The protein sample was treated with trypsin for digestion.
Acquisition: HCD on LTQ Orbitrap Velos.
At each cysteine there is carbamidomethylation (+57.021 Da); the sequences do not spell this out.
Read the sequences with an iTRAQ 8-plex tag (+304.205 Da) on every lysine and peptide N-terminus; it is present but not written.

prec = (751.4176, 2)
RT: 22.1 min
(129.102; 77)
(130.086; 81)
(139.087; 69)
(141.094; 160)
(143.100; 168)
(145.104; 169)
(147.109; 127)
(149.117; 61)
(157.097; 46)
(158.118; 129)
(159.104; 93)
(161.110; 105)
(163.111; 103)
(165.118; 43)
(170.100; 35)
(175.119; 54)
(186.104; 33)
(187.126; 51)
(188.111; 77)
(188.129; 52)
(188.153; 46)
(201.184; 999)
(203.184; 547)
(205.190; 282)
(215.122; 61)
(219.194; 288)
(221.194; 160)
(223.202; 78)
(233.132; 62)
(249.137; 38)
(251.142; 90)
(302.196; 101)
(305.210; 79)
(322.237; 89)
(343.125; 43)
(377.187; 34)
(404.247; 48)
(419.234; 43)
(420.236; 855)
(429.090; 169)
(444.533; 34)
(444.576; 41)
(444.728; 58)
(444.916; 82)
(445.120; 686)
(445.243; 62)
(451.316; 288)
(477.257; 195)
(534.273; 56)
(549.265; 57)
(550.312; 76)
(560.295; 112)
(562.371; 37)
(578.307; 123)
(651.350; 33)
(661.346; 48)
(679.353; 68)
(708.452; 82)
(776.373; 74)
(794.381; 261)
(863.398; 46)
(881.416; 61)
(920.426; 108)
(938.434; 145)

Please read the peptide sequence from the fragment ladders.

Converting the precursor at m/z 751.4176 (2+) to neutral mass gives 1500.821 Da.

b-ion series, N-terminus onward, starting at 1.007 (a proton):
b1 420.236: +419.229 = D with the terminal +304.21
b2 477.257: +57.021 = G
b3 578.307: +101.050 = T
b4 679.353: +101.046 = T
b5 794.381: +115.028 = D
b6 881.416: +87.035 = S
b7 938.434: +57.018 = G
Difference between MH+ less water and the last b ion: 545.38 = a gap that could be K(+304.21) + L/I

Sequence with mass gaps: DGTTDSG[545.38].

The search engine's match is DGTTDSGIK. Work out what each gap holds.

545.38 Da is IK[+304.2054], whose residues add up to 545.384.
The whole peptide comes to 1500.825 Da, against 1500.821 measured.

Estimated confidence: 0.99
Peak assignments: y1+ at 451.316; y4+ at 708.452; b1+ at 420.236; b2+ at 477.257; b3+ at 578.307; b4+ at 679.353; b5+ at 794.381; b6+ at 881.416; b7+ at 938.434; b3-H2O+ at 560.295; b4-H2O+ at 661.346; b5-H2O+ at 776.373; b6-H2O+ at 863.398; b7-H2O+ at 920.426; a3+ at 550.312; a4+ at 651.350; intact tag at 305.210